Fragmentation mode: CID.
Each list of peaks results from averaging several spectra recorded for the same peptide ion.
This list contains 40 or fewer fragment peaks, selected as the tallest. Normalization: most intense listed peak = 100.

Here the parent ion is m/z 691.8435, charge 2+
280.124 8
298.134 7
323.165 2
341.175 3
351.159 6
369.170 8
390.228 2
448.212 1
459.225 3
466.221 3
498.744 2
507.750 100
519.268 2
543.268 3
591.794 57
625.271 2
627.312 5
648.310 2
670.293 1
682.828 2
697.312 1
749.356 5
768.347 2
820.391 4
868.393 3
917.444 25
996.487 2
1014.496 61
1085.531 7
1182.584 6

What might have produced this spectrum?
EAPAPPATEEAATK
Match probability: 0.99
Lower-ranked matches: none found

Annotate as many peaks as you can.
280.124 b3-H2O, 298.134 b3, 341.175 a4, 351.159 b4-H2O, 369.170 b4, 390.228 y4, 448.212 b5-H2O, 459.225 y9++, 466.221 b5, 498.744 y10-H2O++, 507.750 y10++, 519.268 y5, 543.268 y11++, 591.794 y12++, 625.271 int. PPATEE, 627.312 y13++, 648.310 y6, 682.828 precursor-H2O++, 749.356 y7, 820.391 y8, 917.444 y9, 996.487 y10-H2O, 1014.496 y10, 1085.531 y11, 1182.584 y12

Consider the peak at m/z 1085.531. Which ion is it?
mz=1085.531; ion=y11; description=the last 11 residues (APPATEEAATK), charge 1+

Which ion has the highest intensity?
m/z: 507.750 | Ion: y10++ | Description: the last 10 residues (PPATEEAATK), charge 2+

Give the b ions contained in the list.
b3, b4 and b5.

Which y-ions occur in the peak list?
y4, y5, y6, y7, y8, y9, y10, y11, y12 and y13.